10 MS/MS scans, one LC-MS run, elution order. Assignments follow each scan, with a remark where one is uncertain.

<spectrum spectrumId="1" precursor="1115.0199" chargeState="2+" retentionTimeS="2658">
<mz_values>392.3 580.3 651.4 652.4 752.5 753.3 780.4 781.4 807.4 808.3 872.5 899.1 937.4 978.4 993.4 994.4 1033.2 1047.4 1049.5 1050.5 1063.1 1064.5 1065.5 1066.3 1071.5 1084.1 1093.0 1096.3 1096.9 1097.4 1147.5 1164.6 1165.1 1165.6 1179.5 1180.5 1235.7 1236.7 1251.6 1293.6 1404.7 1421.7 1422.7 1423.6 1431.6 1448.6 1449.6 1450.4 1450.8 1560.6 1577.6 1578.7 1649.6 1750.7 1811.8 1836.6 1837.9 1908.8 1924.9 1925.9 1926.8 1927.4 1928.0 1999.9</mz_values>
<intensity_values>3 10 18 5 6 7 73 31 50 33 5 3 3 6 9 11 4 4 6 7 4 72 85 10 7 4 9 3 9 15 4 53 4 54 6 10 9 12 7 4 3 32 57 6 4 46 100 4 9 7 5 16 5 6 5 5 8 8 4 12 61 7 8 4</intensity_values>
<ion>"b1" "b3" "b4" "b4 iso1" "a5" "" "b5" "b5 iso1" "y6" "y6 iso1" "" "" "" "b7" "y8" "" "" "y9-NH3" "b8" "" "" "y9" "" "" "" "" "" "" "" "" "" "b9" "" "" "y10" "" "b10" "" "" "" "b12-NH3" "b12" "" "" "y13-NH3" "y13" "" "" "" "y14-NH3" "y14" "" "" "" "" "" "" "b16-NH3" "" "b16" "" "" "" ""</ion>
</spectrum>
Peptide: (+304.21)-SSTAEPTADAGEPYEDQR as its M+1 isotope
Certainty: 80%
Other possibilities: (+304.21)-SSTAEPTADAGEPYEDQ(+0.98)R 15%
Deamidation and a 13C precursor both add about 1 Da.
Source protein: Uncharacterized protein (KY5_3378c, A0A291QA49) | Organism: Streptomyces formicae

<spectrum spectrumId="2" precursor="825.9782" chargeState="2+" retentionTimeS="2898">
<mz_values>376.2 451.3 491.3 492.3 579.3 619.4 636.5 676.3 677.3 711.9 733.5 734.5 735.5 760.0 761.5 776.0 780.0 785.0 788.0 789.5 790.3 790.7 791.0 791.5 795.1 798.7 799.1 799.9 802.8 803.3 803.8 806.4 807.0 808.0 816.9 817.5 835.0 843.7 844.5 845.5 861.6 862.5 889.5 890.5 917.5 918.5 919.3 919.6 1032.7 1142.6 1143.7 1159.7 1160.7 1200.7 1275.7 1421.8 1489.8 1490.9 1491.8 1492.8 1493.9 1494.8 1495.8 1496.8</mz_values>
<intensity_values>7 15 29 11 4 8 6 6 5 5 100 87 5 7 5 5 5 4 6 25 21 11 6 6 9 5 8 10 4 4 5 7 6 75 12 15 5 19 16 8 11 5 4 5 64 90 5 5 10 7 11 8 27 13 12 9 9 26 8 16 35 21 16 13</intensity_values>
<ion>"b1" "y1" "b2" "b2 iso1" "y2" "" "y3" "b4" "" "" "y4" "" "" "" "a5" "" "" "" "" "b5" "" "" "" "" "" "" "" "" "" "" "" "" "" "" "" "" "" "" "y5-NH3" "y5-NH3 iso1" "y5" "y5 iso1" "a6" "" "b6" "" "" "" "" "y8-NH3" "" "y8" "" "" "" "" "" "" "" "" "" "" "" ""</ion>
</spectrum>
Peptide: (+304.21)-ADQGLQPGQK(+304.21) as its M+1 isotope
Certainty: 90%
Other possibilities: (+304.21)-ADQGLQ(+0.98)PGQK(+304.21) 5%
Deamidation and a 13C precursor both add about 1 Da.
Calculated mass: 1648.9394 Da | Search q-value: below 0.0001 | Source protein: Valine--tRNA ligase (valS, A0A291Q8K4) | Organism: Streptomyces formicae | Residues whose order the peaks leave open: Q3-G4

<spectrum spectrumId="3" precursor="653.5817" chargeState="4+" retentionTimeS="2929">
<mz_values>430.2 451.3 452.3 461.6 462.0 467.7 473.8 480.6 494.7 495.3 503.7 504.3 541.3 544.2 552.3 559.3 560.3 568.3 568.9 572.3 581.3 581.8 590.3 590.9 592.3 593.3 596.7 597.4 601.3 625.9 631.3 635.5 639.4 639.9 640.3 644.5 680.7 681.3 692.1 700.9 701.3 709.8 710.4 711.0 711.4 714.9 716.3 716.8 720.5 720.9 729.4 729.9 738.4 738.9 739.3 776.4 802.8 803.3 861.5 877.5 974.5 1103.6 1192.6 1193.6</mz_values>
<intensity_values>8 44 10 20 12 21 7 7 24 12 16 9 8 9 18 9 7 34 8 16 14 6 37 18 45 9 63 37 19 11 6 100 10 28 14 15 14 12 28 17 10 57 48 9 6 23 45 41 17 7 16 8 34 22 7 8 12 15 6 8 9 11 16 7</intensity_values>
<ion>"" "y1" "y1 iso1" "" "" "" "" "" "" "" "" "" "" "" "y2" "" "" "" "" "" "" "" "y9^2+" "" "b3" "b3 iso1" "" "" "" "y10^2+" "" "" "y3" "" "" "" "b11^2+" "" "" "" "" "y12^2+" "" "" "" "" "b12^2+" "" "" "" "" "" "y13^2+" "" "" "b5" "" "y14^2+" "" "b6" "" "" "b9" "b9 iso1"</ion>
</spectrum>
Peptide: (+304.21)-SAEPSTEEGPAAPAGDAESTK(+304.21) as its M+1 isotope
Certainty: 99%
Calculated mass: 2609.2954 Da | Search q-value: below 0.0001 | Source protein: Protein GrpE (grpE, A0A291QC18) | Organism: Streptomyces formicae | Residues whose order the peaks leave open: S1-E3, P4-S5, P10-A11, P13-E18

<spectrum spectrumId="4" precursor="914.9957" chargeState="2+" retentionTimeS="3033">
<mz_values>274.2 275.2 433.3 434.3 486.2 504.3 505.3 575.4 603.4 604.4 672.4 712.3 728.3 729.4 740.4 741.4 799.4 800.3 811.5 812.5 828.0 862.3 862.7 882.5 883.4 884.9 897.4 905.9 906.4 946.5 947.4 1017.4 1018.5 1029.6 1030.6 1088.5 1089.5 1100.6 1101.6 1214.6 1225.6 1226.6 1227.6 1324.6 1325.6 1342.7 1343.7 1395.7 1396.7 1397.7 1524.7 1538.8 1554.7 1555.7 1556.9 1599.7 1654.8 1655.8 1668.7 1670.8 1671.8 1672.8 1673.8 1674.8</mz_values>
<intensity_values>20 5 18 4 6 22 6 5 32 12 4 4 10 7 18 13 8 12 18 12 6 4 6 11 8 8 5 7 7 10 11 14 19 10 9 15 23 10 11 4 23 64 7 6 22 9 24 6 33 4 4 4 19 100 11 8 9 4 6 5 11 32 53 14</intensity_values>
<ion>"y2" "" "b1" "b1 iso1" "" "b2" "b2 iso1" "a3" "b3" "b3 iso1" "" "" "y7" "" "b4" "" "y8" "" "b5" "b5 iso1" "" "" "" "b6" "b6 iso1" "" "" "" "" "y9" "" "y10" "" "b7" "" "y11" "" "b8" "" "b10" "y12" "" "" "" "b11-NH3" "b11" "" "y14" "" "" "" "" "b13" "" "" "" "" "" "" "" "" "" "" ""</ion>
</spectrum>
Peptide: (+304.21)-QAVHAAFAGGQPDVR as its M+1 isotope
Certainty: 95%
Calculated mass: 1826.9712 Da | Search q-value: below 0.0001 | Source protein: Putative serine protease (KY5_1493, A0A291Q463) | Organism: Streptomyces formicae | Residues whose order the peaks leave open: P12-D13, V14-R15

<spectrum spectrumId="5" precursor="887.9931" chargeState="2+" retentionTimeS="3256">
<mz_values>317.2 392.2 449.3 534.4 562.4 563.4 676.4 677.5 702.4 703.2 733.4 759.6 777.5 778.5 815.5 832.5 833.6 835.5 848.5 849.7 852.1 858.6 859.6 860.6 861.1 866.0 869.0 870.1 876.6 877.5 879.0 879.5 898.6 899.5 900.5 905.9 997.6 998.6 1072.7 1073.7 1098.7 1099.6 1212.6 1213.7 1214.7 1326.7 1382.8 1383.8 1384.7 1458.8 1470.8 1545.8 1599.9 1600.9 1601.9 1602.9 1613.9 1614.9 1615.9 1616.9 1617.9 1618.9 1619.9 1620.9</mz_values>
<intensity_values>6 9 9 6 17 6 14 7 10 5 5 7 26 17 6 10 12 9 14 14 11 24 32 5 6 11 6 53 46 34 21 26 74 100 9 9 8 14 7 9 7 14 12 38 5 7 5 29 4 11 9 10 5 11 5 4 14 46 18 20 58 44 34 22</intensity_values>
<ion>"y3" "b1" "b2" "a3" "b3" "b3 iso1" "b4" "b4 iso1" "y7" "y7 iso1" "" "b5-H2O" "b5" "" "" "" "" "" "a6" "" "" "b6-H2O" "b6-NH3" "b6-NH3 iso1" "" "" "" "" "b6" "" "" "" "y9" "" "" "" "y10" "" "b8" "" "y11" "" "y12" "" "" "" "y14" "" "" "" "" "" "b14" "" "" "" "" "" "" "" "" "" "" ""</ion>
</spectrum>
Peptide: (+304.21)-SGINTVPVGQAEAAR as its M+1 isotope
Certainty: 98%
Calculated mass: 1772.9706 Da | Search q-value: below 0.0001 | Residues whose order the peaks leave open: P7-V8, G9-E12

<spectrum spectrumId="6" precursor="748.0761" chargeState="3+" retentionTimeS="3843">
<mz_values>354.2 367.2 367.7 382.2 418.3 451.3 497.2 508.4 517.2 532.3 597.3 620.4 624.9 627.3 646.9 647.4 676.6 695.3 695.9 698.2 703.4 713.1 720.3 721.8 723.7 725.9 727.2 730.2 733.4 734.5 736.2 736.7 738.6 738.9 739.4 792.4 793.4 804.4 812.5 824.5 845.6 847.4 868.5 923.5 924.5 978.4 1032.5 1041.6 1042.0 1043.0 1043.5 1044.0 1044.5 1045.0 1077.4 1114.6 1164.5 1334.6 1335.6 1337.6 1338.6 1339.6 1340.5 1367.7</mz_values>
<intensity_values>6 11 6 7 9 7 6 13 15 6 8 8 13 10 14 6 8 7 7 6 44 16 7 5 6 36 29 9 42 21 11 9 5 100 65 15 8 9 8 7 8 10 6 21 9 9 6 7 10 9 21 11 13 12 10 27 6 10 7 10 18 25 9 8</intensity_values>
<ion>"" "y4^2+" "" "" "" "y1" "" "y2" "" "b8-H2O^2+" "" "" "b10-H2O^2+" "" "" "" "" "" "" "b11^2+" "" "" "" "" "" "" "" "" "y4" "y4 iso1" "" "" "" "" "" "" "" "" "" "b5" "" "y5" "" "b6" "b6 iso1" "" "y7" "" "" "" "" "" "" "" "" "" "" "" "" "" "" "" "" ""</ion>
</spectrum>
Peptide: (+304.21)-SVDAFVSAQGQNPQGK(+304.21) as its M+1 isotope
Certainty: 75%

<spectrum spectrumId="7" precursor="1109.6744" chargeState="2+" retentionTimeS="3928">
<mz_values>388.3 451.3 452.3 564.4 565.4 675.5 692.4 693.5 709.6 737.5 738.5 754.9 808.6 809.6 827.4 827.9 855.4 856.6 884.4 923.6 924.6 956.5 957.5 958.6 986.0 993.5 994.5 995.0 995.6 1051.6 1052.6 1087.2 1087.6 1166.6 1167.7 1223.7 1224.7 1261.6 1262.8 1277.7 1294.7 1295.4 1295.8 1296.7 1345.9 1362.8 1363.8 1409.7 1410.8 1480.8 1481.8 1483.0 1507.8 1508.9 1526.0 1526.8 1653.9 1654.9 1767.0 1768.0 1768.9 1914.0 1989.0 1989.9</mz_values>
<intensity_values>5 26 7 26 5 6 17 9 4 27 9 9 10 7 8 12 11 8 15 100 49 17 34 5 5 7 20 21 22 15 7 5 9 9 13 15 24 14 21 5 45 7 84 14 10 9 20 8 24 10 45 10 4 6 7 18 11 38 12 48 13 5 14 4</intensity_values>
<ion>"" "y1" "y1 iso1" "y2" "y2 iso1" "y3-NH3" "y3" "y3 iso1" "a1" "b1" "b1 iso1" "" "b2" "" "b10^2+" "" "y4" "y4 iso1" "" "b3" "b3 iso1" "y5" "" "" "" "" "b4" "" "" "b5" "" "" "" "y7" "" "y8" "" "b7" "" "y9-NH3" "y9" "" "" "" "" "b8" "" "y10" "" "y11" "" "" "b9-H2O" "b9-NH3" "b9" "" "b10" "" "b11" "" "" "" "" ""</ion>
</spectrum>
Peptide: (+304.21)-K(+304.21)ADAGPITYQLK(+304.21) as its M+1 isotope
Certainty: 98%
Calculated mass: 2216.3350 Da | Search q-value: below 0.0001 | Source protein: Uncharacterized protein (KY5_6404c, A0A291QIL1) | Organism: Streptomyces formicae | Residues whose order the peaks leave open: P6-I7

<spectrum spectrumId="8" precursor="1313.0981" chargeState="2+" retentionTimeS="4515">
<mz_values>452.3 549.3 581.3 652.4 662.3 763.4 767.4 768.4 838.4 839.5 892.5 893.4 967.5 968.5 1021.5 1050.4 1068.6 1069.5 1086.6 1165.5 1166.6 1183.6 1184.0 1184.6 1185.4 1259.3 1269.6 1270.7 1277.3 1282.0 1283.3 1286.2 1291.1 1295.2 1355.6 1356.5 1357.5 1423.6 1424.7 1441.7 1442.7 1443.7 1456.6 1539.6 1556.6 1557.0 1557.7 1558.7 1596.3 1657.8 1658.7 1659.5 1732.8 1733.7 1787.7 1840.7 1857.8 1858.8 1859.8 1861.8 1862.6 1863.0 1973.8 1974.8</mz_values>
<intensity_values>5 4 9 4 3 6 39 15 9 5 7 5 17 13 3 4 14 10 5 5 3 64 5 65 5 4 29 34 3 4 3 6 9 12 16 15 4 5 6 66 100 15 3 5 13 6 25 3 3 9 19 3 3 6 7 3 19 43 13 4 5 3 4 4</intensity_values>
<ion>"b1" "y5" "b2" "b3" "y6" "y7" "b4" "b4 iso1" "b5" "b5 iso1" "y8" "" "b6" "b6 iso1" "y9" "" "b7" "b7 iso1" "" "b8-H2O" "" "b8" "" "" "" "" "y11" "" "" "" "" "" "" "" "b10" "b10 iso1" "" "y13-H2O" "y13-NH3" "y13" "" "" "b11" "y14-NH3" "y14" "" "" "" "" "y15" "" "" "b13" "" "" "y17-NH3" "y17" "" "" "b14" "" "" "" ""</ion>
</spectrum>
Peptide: (+304.21)-FEADAETN(+0.98)GDTFEETLGTTDR as its M+1 isotope
Certainty: 90%
Calculated mass: 2623.1734 Da | Source protein: Aminopeptidase (KY5_1803c, A0A291Q4Z8) | Organism: Streptomyces formicae | Residues whose order the peaks leave open: G9-D10, G17-R21

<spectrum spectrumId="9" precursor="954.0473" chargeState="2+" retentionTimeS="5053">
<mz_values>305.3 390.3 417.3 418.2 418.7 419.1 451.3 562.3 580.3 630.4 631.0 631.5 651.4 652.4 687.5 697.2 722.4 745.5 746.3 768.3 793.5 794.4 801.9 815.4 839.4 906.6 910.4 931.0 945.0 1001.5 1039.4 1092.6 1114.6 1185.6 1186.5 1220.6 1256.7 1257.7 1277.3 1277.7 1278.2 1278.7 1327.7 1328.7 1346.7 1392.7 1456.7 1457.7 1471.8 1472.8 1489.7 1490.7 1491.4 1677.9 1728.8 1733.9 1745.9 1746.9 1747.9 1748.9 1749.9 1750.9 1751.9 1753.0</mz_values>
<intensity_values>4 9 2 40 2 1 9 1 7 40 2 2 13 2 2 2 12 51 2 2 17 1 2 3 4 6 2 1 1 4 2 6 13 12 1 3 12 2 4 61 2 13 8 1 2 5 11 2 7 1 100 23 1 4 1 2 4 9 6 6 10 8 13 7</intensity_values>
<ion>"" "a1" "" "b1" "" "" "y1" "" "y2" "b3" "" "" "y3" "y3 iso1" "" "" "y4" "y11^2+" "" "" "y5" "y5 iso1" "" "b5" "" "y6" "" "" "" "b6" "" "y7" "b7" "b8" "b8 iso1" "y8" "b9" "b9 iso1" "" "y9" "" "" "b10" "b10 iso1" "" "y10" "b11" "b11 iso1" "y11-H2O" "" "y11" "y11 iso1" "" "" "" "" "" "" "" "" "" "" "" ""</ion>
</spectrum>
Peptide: (+304.21)-LPN(+0.98)GQWLAAAEK(+304.21)
Certainty: 99%
Calculated mass: 1906.0809 Da | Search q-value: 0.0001 | Source protein: Glutathione hydrolase proenzyme (KY5_6696, A0A291QJS0) | Organism: Streptomyces formicae | Residues whose order the peaks leave open: none

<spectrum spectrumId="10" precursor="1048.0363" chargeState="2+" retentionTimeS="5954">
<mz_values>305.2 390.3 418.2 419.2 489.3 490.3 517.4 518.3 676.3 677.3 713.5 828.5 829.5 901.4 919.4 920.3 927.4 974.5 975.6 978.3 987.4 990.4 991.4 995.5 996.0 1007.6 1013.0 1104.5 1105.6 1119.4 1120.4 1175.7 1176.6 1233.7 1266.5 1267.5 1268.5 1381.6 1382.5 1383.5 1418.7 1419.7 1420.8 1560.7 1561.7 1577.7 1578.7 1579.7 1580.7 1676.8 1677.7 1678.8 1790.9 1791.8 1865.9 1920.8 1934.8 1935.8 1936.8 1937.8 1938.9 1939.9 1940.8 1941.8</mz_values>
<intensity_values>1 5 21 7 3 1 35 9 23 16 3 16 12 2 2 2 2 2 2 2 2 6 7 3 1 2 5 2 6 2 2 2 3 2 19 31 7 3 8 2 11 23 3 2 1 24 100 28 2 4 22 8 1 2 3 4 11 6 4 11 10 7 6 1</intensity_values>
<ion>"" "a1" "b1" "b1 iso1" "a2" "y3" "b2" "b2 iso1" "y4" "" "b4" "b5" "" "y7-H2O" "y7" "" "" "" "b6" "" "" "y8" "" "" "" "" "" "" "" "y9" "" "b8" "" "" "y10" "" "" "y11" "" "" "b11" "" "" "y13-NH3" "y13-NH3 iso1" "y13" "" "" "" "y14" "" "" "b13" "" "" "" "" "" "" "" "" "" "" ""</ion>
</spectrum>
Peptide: (+304.21)-LVPVDFEAGADWWER as its M+1 isotope
Certainty: 99%
Calculated mass: 2093.0543 Da | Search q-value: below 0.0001 | Source protein: S-adenosyl-L-methionine-dependent methyltransferase (KY5_0224, A0A291Q0X5) | Organism: Streptomyces formicae | Residues whose order the peaks leave open: P3-V4, G9-D11, E14-R15

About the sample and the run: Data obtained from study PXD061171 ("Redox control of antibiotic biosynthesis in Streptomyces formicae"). The sample originates from Streptomyces formicae. Sample details: material: whole-cell biomass; medium: SFM agar; time: 5 days growth. Cleavage enzyme: trypsin. Acquired on Orbitrap Eclipse with CID. Low-resolution MS/MS; allow 0.5 m/z on fragment masses.